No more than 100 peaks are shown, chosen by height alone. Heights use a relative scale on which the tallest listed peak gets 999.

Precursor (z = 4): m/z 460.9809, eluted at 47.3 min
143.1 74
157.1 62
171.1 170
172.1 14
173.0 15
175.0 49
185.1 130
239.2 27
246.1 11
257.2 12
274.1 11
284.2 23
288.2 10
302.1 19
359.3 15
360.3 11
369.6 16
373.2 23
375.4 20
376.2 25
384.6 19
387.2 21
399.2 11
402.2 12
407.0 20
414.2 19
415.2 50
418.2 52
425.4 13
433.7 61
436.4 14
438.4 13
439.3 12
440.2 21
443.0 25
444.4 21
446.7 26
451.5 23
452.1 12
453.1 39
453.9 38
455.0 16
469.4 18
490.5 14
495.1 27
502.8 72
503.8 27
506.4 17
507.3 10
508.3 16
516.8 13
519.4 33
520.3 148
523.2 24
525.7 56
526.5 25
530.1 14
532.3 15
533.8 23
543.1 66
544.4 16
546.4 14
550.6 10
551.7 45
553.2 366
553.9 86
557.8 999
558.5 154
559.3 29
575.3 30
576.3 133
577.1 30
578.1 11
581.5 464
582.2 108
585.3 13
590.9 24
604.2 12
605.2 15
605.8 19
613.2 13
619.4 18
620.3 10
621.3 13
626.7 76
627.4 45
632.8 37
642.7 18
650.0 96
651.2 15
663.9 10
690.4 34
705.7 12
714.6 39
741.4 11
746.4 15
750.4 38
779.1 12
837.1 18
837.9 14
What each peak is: [(143.1, "a2"), (157.1, "y1-H2O"), (171.1, "b2"), (175.0, "y1"), (387.2, "y3"), (502.8, "y8(2+)"), (543.1, "b6"), (557.8, "y14(3+)"), (576.3, "y9(2+)"), (581.5, "y15(3+)"), (650.0, "y10(2+)")]
Top hit: VAN(deam)GAEFFVHHEDVLR, fairly high, 85%
Modifications: deamidation on N3
Calculated mass: 1839.8904 Da
Mass error: +2.2 ppm
Bonds covered: 7 of 15
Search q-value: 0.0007
Neutral mass: 1839.894 Da
Order taken from the database: N3-E6, V9-D13, V14-L15

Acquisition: Sample: Cutibacterium granulosum DSM 20700. The peptides result from digestion with trypsin. Acquisition details: instrument Orbitrap Fusion Lumos, fragmentation CID. Fragment masses are of low resolution, good to about 0.5 m/z.